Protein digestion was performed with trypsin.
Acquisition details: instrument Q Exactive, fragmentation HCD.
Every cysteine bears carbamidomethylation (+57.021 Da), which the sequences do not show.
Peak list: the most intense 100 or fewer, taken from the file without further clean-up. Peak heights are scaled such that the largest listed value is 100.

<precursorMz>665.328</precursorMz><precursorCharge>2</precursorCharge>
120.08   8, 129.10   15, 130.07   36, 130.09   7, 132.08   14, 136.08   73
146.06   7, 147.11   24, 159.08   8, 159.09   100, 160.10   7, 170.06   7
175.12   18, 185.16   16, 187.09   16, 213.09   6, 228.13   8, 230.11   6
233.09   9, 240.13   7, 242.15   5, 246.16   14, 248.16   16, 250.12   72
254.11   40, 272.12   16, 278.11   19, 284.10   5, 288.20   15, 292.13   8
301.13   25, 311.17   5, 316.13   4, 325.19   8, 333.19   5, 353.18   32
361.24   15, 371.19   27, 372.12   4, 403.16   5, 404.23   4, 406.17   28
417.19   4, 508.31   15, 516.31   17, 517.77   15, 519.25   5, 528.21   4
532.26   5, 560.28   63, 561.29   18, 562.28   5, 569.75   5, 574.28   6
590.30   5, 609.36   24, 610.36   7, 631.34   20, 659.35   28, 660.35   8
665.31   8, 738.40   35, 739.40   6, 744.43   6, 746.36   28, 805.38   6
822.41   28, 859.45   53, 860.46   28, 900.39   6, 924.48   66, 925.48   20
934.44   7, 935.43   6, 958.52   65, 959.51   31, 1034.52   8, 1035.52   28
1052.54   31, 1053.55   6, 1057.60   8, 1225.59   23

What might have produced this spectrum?
NYQWETFLTK
Reliability: 0.99

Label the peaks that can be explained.
y1: 147.11
y2: 248.16
y3: 361.24
y4: 508.31
y5: 609.36
y6: 738.40
y7: 924.48
y8: 1052.54
b2: 278.11
b3: 406.17
y1-H2O: 129.10
y1-NH3: 130.09
y8-H2O: 1034.52
y8-NH3: 1035.52
y8-H2O²⁺: 517.77
a2: 250.12
int YQ: 292.13
int WE: 316.13
imm(F): 120.08
imm(Y): 136.08
imm(W): 159.09
imm(W) M+1: 160.10
y5 M+1: 610.36
y6 M+1: 739.40
y7 M+1: 925.48
y8 M+1: 1053.55

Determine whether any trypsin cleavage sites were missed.
None were missed.

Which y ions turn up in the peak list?
y1, y2, y3, y4, y5, y6, y7 and y8.